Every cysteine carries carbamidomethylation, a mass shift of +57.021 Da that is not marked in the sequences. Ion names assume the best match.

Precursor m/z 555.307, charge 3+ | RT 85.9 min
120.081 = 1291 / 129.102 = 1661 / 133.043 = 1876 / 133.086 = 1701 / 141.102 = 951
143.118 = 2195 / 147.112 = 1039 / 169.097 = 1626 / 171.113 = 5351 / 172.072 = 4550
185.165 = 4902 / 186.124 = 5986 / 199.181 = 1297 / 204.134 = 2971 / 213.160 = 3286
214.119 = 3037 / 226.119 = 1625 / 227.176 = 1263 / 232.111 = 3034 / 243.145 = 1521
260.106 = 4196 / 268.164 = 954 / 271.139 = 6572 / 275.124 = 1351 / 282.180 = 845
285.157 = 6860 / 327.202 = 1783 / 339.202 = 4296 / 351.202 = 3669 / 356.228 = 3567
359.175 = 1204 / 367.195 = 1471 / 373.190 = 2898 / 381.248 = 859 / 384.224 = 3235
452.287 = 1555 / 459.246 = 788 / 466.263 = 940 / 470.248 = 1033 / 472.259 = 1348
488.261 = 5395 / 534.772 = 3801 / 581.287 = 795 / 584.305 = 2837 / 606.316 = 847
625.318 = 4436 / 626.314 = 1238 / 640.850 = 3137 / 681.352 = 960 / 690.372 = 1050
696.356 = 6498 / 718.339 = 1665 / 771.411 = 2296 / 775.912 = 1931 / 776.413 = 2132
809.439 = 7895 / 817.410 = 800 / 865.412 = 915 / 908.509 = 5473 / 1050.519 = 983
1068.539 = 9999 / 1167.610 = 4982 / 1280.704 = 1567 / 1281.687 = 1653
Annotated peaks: 1167.61 y10; 584.31 y10++; 640.85 y11++; 1050.52 b9; 120.08 immonium F
First choice: QVRLFDM[+15.9949]SGVRLAR
Confidence: weak
Other contenders: n/a
Neutral mass: 1662.899 Da

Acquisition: The sample was obtained from Homo sapiens. Digestion was done with trypsin. Note that the data were acquired on Q Exactive HF with HCD fragmentation.